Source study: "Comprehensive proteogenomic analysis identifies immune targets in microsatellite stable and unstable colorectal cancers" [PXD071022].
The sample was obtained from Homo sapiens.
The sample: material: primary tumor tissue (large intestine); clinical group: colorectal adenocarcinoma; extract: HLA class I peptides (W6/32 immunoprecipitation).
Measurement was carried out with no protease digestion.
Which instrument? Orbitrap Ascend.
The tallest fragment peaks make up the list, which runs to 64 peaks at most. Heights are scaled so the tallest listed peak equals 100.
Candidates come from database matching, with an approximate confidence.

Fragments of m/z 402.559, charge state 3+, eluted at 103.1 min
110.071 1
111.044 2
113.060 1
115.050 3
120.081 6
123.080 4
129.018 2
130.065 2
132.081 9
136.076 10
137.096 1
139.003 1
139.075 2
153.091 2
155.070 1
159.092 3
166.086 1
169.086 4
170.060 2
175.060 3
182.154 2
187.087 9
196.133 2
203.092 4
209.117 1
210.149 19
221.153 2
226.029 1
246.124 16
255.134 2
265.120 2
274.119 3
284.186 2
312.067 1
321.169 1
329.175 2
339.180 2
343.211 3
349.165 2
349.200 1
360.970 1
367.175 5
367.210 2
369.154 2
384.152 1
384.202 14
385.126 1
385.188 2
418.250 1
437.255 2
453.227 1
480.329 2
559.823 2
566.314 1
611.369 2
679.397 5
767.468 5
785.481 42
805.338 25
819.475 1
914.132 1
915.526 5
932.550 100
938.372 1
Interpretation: SWPRIIMRF
Chance of being right: 99%
Protein's organism: Homo sapiens | Observed mass: 1204.655 Da
Ions assigned:
110.071 1 ?
111.044 2 ?
113.060 1 ?
115.050 3 ?
120.081 6 imm(F)
123.080 4 ?
129.018 2 ?
130.065 2 ?
132.081 9 ?
136.076 10 ?
137.096 1 ?
139.003 1 ?
139.075 2 ?
153.091 2 ?
155.070 1 ?
159.092 3 imm(W)
166.086 1 y1
169.086 4 ?
170.060 2 ?
175.060 3 ?
182.154 2 ?
187.087 9 ?
196.133 2 ?
203.092 4 ?
209.117 1 ?
210.149 19 ?
221.153 2 ?
226.029 1 ?
246.124 16 a2
255.134 2 b4-H2O++
265.120 2 ?
274.119 3 b2
284.186 2 ?
312.067 1 ?
321.169 1 ?
329.175 2 ?
339.180 2 ?
343.211 3 ?
349.165 2 ?
349.200 1 ?
360.970 1 ?
367.175 5 ?
367.210 2 ?
369.154 2 ?
384.152 1 ?
384.202 14 ?
385.126 1 ?
385.188 2 ?
418.250 1 y6++
437.255 2 ?
453.227 1 y3
480.329 2 int. PRII
559.823 2 y8++
566.314 1 y4
611.369 2 int. PRIIM
679.397 5 y5
767.468 5 int. PRIIMR
785.481 42 ?
805.338 25 ?
819.475 1 ?
914.132 1 ?
915.526 5 y7-NH3
932.550 100 y7
938.372 1 ?